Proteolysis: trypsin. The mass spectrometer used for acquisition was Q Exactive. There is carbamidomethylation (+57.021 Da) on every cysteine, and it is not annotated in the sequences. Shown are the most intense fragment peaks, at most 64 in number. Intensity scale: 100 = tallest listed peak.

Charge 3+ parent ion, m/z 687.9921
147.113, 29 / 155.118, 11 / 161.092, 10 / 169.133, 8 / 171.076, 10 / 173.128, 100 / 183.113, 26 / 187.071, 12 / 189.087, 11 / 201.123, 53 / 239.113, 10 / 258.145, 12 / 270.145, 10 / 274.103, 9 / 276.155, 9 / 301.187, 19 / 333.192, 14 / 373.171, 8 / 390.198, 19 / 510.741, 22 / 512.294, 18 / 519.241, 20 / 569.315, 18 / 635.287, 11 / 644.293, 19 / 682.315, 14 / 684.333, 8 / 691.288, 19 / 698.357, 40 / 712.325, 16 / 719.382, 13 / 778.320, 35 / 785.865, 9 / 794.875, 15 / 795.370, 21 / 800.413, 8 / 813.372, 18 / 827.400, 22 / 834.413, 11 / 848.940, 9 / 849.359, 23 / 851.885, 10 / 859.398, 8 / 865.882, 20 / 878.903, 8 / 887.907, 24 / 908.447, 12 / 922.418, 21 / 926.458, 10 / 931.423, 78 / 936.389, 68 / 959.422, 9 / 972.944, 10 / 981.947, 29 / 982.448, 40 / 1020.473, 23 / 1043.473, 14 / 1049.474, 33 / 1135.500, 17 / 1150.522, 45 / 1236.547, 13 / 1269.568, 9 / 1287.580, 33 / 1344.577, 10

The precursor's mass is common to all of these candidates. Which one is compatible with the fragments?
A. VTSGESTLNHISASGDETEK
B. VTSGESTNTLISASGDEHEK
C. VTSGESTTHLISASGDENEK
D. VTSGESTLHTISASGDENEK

The answer is VTSGESTLHTISASGDENEK, option D. Counting the matched b and y ions gives 10 for A, 9 for B, 15 for C and 18 for D.

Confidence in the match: 99%
Identified fragments:
y1 +K	147.113
y2 +E	276.155
y3 +N	390.198
y4 +E	519.241
y6 +GD	691.288
y7 +S	778.320
y8 +A	849.359
y9 +S	936.389
y10 +I	1049.474
y11 +T	1150.522
y12 +H	1287.580
y12^2+	644.293
y15^2+ +STL	794.875
y16^2+ +E	859.398
y17^2+ +G	887.907
y18^2+ +S	931.423
y19^2+ +T	981.947
b2 +VT	201.123
y2-18	258.145
y3-17	373.171
y12-18	1269.568
y12-18^2+	635.287
y15-18^2+	785.865
y17-18^2+	878.903
y18-18^2+	922.418
y19-18^2+	972.944
b2-18	183.113
b3-18	270.145
a2	173.128
precursor-17^3+	682.315
internal-TS-28	161.092
internal-TS-18	171.076
internal-GE	187.071
internal-TS	189.087
internal-HT	239.113
internal-SGE	274.103
y15^2+ M+1	795.370
y19^2+ M+1	982.448